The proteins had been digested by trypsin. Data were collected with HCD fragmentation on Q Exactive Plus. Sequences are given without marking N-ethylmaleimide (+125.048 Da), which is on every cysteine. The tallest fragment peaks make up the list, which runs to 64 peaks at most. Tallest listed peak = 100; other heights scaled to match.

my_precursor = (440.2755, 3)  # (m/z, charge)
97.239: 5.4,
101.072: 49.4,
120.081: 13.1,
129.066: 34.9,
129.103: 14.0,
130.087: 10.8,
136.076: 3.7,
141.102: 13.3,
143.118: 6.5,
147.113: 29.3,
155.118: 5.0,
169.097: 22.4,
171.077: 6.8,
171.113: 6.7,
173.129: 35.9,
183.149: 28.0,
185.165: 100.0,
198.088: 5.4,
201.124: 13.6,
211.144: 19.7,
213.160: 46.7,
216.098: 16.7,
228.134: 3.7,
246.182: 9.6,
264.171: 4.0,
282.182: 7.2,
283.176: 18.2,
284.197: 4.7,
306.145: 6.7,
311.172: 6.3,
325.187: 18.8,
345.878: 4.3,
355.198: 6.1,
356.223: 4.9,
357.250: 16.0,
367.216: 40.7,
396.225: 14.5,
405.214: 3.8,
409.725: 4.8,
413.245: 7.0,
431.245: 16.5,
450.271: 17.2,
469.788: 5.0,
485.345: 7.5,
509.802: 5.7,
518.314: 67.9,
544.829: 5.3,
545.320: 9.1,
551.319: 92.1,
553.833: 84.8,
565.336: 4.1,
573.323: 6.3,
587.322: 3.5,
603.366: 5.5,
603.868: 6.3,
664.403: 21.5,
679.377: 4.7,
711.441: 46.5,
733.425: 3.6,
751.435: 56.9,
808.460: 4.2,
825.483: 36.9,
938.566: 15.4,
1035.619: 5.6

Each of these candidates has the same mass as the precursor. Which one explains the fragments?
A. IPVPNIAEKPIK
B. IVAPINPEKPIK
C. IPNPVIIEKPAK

B fits best. The b and y ion matches total 5 for A, 15 for B and 4 for C.

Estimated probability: 99%
Identified fragments: 185.165 a2+, 553.833 y10++, 518.314 y9++, 213.160 b2+, 711.441 y6+, 825.483 y7+, 147.113 y1+, 183.149 int. PI-CO, 169.097 int. AP, 211.144 int. PI, 325.187 int. PIN, 357.250 y3+, 938.566 y8+, 396.225 int. APIN, 129.103 y1-H2O+, 141.102 int. AP-CO, 130.087 y1-NH3+, 545.320 y10-NH3++, 485.345 y4+, 282.182 int. API, 413.245 y7++, 171.113 int. VA, 143.118 int. VA-CO, 603.868 y11++ iso1, 355.198 int. PEK, 509.802 y9-NH3++, 1035.619 y9+, 603.366 y11++, 544.829 y10-H2O++, 469.788 y8++, 356.223 y6++, 284.197 b3+, 679.377 int. PINPEK, 345.878 y9+++, 808.460 y7-NH3+, 565.336 int. PEKPI, 228.134 int. IN